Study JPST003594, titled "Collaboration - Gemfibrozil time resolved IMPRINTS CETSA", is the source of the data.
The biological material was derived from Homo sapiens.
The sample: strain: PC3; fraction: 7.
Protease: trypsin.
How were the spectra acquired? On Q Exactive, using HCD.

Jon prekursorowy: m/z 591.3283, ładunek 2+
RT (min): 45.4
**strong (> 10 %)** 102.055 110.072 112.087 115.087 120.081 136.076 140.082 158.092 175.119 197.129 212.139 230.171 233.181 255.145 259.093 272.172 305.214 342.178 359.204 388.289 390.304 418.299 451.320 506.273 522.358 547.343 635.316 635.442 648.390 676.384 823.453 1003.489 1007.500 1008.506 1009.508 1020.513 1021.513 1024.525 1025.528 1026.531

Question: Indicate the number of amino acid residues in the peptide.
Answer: It has 7 residues.

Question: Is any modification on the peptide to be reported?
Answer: Reportable modification: yes; a TMTpro tag on the N-terminus.

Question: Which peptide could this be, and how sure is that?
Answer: [TMTpro]-LEEFSPR
Estimated probability: 0.99

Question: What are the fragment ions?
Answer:
mz,ion
102.055,E immonium
112.087,R-17 immonium
120.081,F immonium
158.092,y1-17
175.119,y1
255.145,y2-17
259.093,int. EE
272.172,y2
305.214,tag ion
342.178,y3-17
359.204,y3
390.304,a1
418.299,b1
506.273,y4
547.343,b2
635.316,y5
648.390,a3
676.384,b3
823.453,b4